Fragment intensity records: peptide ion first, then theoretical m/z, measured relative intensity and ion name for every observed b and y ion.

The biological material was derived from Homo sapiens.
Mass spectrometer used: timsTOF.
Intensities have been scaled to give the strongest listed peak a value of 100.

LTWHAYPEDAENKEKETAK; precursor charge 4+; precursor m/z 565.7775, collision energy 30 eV
538.277 Th, 22 (b4); 574.301 Th, 65 (y10++); 576.335 Th, 29 (y5); 609.314 Th, 39 (b5); 631.815 Th, 91 (y11++); 696.336 Th, 38 (y12++); 705.378 Th, 74 (y6); 744.862 Th, 35 (y13++);
772.378 Th, 100 (b6); 826.394 Th, 14 (y14++); 833.473 Th, 29 (y7); 930.442 Th, 39 (y16++); 947.516 Th, 41 (y8); 1023.482 Th, 27 (y17++); 1391.665 Th, 43 (y12); 1488.718 Th, 11 (y13)

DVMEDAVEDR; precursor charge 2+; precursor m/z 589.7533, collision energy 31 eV
290.146 Th, 44 (y2); 419.188 Th, 52 (y3); 475.186 Th, 70 (b4); 518.257 Th, 39 (y4); 589.294 Th, 52 (y5); 704.321 Th, 100 (y6); 833.364 Th, 38 (y7); 964.404 Th, 31 (y8)

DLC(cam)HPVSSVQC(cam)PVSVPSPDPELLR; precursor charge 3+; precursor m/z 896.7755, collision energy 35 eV
361.668 Th, 69 (b6++); 401.287 Th, 21 (y3); 420.235 Th, 49 (y7++); 512.277 Th, 67 (y9++); 561.811 Th, 85 (y10++); 562.264 Th, 39 (b10++); 627.382 Th, 37 (y5); 642.279 Th, 69 (b11++);
703.388 Th, 46 (y13++); 740.340 Th, 89 (b13++); 742.409 Th, 40 (y6); 783.403 Th, 62 (y14++); 783.856 Th, 70 (b14++); 809.361 Th, 50 (b7); 833.390 Th, 65 (b15++); 839.462 Th, 52 (y7);
881.916 Th, 42 (b16++); 896.393 Th, 54 (b8); 926.494 Th, 100 (y8); 995.461 Th, 72 (b9); 1023.547 Th, 80 (y9); 1031.472 Th, 95 (b19++); 1122.615 Th, 27 (y10); 1123.520 Th, 33 (b10);
1209.647 Th, 36 (y11); 1283.551 Th, 18 (b11); 1308.716 Th, 33 (y12); 1665.772 Th, 35 (b15)

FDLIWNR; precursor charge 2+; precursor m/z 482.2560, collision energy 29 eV
263.103 Th, 16 (b2); 376.187 Th, 17 (b3); 475.241 Th, 100 (y3); 489.271 Th, 12 (b4); 588.325 Th, 60 (y4); 701.409 Th, 100 (y5); 816.436 Th, 23 (y6)

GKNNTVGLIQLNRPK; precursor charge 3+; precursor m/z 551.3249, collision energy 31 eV
244.166 Th, 11 (y2); 258.132 Th, 18 (b5++); 300.167 Th, 15 (b3); 314.200 Th, 16 (y5++); 378.230 Th, 34 (y6++); 400.267 Th, 15 (y3); 434.772 Th, 14 (y7++); 491.314 Th, 14 (y8++);
513.291 Th, 7 (b10++); 514.310 Th, 62 (y4); 515.257 Th, 26 (b5); 519.825 Th, 14 (y9++); 569.359 Th, 32 (y10++); 614.326 Th, 19 (b6); 619.883 Th, 10 (y11++); 627.394 Th, 100 (y5);
671.347 Th, 39 (b7); 676.904 Th, 15 (y12++); 704.905 Th, 18 (b13++); 733.926 Th, 28 (y13++); 755.452 Th, 92 (y6); 784.431 Th, 47 (b8); 797.973 Th, 15 (y14++); 868.536 Th, 34 (y7);
897.515 Th, 16 (b9); 981.620 Th, 6 (y8); 1025.574 Th, 9 (b10); 1038.642 Th, 31 (y9); 1137.710 Th, 13 (y10); 1238.758 Th, 6 (y11)

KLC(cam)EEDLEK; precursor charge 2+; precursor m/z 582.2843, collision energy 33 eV
276.155 Th, 100 (y2); 389.239 Th, 50 (y3); 504.266 Th, 75 (y4); 531.260 Th, 89 (b4); 633.309 Th, 64 (y5); 762.352 Th, 80 (y6); 775.329 Th, 9 (b6); 888.413 Th, 47 (b7);
922.382 Th, 61 (y7); 1017.456 Th, 50 (b8); 1035.466 Th, 57 (y8)

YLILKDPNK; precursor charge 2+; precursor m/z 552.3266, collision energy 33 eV
261.156 Th, 34 (y2); 277.155 Th, 31 (b2); 358.208 Th, 58 (y3); 390.239 Th, 85 (b3); 473.235 Th, 27 (y4); 503.323 Th, 23 (b4); 601.330 Th, 100 (y5); 631.418 Th, 54 (b5);
714.414 Th, 66 (y6); 746.445 Th, 79 (b6); 827.499 Th, 66 (y7); 843.497 Th, 23 (b7); 940.583 Th, 18 (y8)

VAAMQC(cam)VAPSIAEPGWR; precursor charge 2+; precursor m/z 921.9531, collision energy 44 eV
501.249 Th, 100 (b5); 515.273 Th, 72 (y4); 644.315 Th, 72 (y5); 661.280 Th, 58 (b6); 760.348 Th, 67 (b7); 831.385 Th, 93 (b8); 1012.521 Th, 71 (y9); 1083.558 Th, 51 (y10)

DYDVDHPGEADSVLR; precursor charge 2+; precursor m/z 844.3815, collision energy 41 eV
279.098 Th, 54 (b2); 288.203 Th, 79 (y2); 387.271 Th, 49 (y3); 394.124 Th, 70 (b3); 474.303 Th, 24 (y4); 493.193 Th, 42 (b4); 589.330 Th, 35 (y5); 608.220 Th, 50 (b5);
660.367 Th, 32 (y6); 745.279 Th, 100 (b6); 842.332 Th, 73 (b7); 846.432 Th, 74 (y8); 943.484 Th, 58 (y9); 1028.396 Th, 36 (b9); 1080.543 Th, 37 (y10); 1195.570 Th, 26 (y11)